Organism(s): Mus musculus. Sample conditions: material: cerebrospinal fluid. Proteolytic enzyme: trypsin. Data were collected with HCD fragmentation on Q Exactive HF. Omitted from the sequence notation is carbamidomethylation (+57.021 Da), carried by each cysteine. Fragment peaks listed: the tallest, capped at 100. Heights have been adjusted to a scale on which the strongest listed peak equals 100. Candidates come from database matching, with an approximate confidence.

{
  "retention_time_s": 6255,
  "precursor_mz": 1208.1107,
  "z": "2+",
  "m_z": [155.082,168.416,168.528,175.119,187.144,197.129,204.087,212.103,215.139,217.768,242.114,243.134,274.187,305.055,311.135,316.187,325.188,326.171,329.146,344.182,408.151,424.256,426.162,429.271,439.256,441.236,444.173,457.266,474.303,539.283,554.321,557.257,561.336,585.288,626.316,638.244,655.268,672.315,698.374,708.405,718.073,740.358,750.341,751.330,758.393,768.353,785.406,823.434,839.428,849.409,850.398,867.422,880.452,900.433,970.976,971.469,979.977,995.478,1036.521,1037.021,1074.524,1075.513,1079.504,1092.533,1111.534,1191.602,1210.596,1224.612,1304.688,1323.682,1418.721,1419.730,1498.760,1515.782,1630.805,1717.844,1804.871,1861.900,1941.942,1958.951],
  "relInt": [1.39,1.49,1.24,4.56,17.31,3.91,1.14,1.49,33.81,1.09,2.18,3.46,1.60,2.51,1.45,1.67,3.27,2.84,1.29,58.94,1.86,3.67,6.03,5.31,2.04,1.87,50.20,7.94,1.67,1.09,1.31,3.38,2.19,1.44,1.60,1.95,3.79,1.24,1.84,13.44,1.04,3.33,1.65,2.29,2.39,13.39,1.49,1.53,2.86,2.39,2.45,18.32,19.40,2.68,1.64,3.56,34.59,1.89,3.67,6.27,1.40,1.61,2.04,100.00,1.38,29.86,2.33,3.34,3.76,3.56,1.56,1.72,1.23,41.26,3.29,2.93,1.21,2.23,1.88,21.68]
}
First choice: TLEIPGSSDPNIVPDGDFSSLVR
Chance of being right: 99%
Modifications: none
Precursor error: +4.3 ppm
Matched intensity: 86%
Backbone bonds with an ion: 20 of 22
Protein's organism: Mus musculus
Assignments: internal PG (155.082), y1 (175.119), a2 (187.144), b2-H2O (197.129), internal PN (212.103), b2 (215.139), internal PGS (242.114), internal LE (243.134), y2 (274.187), a3 (316.187), internal PNI (325.188), b3-H2O (326.171), internal PGSS (329.146), b3 (344.182), internal PNIV (424.256), a4 (429.271), b4-H2O (439.256), internal PGSSD (444.173), b4 (457.266), y4 (474.303), b5 (554.321), y5 (561.336), b7 (698.374), y6 (708.405), y14²⁺ (758.393), b8 (785.406), y7 (823.434), y8 (880.452), b9 (900.433), y19-H2O²⁺ (970.976), y19-NH3²⁺ (971.469), y19²⁺ (979.977), y9 (995.478), y20²⁺ (1036.521), y20²⁺ 13C (1037.021), y10-H2O (1074.524), y10-NH3 (1075.513), y10 (1092.533), b11 (1111.534), y11 (1191.602), b12 (1224.612), y12 (1304.688), b13 (1323.682), y13 (1418.721), y13 13C (1419.730), y14-NH3 (1498.760), y14 (1515.782), y15 (1630.805), y16 (1717.844), y17 (1804.871), y18 (1861.900), y19 (1958.951)